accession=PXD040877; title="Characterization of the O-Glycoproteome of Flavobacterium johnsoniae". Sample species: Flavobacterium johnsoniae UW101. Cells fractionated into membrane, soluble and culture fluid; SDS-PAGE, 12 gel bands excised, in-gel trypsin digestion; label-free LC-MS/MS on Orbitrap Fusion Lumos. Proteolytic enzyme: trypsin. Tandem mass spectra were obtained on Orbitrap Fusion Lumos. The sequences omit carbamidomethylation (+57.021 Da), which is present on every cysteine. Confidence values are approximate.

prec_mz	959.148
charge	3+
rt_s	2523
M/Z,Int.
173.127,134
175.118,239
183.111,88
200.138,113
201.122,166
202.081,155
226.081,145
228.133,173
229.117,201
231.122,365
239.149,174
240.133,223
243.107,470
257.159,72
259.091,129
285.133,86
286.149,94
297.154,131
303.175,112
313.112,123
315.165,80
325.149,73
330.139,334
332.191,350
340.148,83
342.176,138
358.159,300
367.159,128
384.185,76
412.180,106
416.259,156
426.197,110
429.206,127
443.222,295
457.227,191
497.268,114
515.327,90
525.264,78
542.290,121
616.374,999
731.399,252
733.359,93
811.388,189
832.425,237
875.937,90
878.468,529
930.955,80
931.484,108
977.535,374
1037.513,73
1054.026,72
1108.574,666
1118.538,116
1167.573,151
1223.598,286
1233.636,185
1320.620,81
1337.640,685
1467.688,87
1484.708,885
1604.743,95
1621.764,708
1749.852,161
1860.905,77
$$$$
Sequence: LSNQVVEEVQKHFNDMVFDTVIQR
ID confidence: firm
Modifications: none | Formula: C126H199N35O40S | Theoretical neutral mass: 2874.4334 Da | Explained intensity: 79% | Cleavages seen: 18 of 23 | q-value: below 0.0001 | Order taken from the database: L1-S2, V6-Q10
Peak assignments: y1 = 175.118, y2 = 303.175, y3 = 416.259, y4 = 515.327, y5 = 616.374, y6 = 731.399, y7 = 878.468, y8 = 977.535, y9 = 1108.574, y10 = 1223.598, y11 = 1337.640, y12 = 1484.708, y13 = 1621.764, y13^2 = 811.388, y14 = 1749.852, y19^2 = 1167.573, b2 = 201.122, b3 = 315.165, b4 = 443.222, b5 = 542.290, y2-NH3 = 286.149, y11-NH3 = 1320.620, y12-NH3 = 1467.688, y13-NH3 = 1604.743, y15-NH3 = 1860.905, y15-NH3^2 = 930.955, b2-H2O = 183.111, b3-H2O = 297.154, b4-NH3 = 426.197, b5-NH3 = 525.264, a2 = 173.127, QV-CO internal = 200.138, SN internal = 202.081, QV internal = 228.133, VE internal = 229.117, NQ internal = 243.107, QK internal = 257.159, EE internal = 259.091, HF internal = 285.133, SNQ internal = 330.139, VEE-H2O internal = 340.148, NQV internal = 342.176, VEE internal = 358.159, SNQV internal = 429.206, VVEE internal = 457.227